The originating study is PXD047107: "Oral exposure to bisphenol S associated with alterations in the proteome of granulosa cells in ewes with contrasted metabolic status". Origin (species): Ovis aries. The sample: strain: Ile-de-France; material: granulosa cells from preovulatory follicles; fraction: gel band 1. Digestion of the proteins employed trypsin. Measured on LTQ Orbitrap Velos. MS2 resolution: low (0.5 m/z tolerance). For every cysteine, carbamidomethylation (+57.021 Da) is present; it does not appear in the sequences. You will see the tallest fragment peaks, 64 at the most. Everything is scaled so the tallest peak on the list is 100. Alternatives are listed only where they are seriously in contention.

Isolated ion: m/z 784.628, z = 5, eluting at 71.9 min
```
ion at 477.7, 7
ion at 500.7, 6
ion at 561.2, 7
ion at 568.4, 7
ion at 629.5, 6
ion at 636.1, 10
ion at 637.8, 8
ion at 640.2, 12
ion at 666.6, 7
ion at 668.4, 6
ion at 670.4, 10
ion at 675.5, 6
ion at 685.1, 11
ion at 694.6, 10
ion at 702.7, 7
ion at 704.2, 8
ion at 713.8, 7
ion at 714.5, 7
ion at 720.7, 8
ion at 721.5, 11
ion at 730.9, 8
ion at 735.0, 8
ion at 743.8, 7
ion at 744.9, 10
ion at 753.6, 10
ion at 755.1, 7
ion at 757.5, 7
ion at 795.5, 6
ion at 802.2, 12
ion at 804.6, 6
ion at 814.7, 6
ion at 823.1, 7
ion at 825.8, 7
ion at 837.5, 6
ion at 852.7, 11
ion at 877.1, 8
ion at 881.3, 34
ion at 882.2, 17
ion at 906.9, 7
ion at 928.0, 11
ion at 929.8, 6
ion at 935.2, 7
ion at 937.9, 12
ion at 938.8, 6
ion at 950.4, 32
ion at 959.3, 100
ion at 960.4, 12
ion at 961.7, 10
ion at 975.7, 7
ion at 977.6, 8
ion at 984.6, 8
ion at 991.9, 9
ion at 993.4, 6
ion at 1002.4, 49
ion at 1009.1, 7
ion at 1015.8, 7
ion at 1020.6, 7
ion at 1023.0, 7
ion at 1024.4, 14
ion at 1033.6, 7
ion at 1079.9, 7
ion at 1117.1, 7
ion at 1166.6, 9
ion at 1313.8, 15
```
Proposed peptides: {"EVVPRPRPGVTEATITGLEPGTEYTIQVIALKNNQK": "85%", "something else": "15%"}
Matched intensity: 33%
Interpreted peaks: y17++ = 959.3; y19+++ = 720.7; b15++ = 802.2; b16++ = 852.7; b17++ = 881.3; b18++ = 937.9; b19++ = 1002.4; b22+++ = 753.6